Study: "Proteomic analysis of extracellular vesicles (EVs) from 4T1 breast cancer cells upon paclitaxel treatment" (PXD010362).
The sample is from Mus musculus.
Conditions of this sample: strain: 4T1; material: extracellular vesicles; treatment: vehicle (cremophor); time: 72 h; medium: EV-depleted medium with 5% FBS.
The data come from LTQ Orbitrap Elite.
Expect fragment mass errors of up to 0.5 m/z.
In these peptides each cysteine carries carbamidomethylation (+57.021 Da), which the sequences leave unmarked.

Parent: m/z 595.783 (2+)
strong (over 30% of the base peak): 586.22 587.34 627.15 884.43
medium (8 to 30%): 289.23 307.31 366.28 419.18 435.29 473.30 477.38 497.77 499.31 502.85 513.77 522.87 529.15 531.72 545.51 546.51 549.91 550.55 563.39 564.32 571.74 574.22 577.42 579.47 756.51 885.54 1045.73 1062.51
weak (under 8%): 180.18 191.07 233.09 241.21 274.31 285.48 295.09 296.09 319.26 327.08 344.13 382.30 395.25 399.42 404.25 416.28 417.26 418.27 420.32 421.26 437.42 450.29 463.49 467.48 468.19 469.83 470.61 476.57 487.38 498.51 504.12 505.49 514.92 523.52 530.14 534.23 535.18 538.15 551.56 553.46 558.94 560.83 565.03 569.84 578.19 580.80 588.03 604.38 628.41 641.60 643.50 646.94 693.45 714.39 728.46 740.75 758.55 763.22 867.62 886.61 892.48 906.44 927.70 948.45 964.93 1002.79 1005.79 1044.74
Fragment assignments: 289.23 (y2-18), 307.31 (y2), 382.30 (b4-17), 399.42 (b4), 417.26 (y3-18), 418.27 (y3-17), 435.29 (y3), 522.87 (b9^2), 564.32 (y4), 627.15 (b6), 693.45 (y5), 756.51 (b7), 884.43 (b8), 885.54 (b8 isotope), 906.44 (y8)
First choice: RQGGVEEQCK
Reliability: 99%
Competing matches: none close
Mods: only the fixed ones | Calculated mass: 1189.5510 Da